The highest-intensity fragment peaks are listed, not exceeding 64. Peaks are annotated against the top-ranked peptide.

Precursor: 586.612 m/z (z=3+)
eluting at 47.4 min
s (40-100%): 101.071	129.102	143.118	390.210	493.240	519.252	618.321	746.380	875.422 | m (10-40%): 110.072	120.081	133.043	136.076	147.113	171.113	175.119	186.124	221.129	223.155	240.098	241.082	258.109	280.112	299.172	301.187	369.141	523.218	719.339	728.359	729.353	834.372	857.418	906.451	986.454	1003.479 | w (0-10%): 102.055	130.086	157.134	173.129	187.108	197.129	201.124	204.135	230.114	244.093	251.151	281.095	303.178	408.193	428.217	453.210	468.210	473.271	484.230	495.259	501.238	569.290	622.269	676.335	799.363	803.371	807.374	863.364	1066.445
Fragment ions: [(147.113, "y1 +K"), (408.193, "y3 +C(pam)S"), (523.218, "y4 +D"), (719.339, "y6 +PV"), (834.372, "y7 +D"), (186.124, "b2 +GK"), (129.102, "y1-18"), (130.086, "y1-17"), (906.451, "b8-18"), (101.071, "imm Q"), (120.081, "imm F"), (136.076, "imm Y")]
Likeliest peptide: GKQDGFYKDPVDC(pam)SK
Chance of being right: 0.40
Lower-ranked matches: nothing close

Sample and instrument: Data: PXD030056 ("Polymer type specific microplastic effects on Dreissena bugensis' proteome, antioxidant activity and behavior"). Biological source: Dreissena rostriformis bugensis. Sample details: material: digestive gland. Cleaved with trypsin. Note that the instrument was Q Exactive HF-X.